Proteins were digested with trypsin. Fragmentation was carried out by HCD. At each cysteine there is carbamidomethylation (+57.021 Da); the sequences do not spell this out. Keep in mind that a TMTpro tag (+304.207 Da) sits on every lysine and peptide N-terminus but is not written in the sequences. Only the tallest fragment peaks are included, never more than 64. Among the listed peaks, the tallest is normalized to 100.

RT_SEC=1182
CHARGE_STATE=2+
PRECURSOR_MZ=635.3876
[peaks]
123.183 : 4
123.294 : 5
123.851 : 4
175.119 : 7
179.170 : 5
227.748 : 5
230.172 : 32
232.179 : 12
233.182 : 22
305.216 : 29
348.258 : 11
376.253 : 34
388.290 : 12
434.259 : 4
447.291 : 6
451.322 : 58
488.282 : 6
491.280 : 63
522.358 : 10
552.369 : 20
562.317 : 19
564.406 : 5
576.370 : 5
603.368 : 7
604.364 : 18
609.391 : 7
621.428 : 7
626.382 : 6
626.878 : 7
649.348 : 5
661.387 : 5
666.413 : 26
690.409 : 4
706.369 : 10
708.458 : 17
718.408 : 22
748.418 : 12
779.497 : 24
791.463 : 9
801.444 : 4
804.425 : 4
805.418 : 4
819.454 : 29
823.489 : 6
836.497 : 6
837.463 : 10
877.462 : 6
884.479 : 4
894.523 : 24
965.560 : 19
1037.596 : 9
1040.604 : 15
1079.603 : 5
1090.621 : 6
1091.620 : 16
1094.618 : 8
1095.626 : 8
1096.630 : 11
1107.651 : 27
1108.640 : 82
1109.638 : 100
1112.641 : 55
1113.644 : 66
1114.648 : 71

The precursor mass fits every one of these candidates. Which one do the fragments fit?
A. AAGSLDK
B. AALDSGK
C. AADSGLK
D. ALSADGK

(C)

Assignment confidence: almost certain
Ion assignments: tag ion = 305.216 | a1 = 348.258 | b1 = 376.253 | b2 = 447.291 | y1 = 451.322 | b3 = 562.317 | y2 = 564.406 | y3 = 621.428 | p-H2O 2+ = 626.382 | p-NH3 2+ = 626.878 | b4 = 649.348 | b5 = 706.369 | y4 = 708.458 | a6 = 791.463 | b6-H2O = 801.444 | b6 = 819.454 | y5 = 823.489 | y6 = 894.523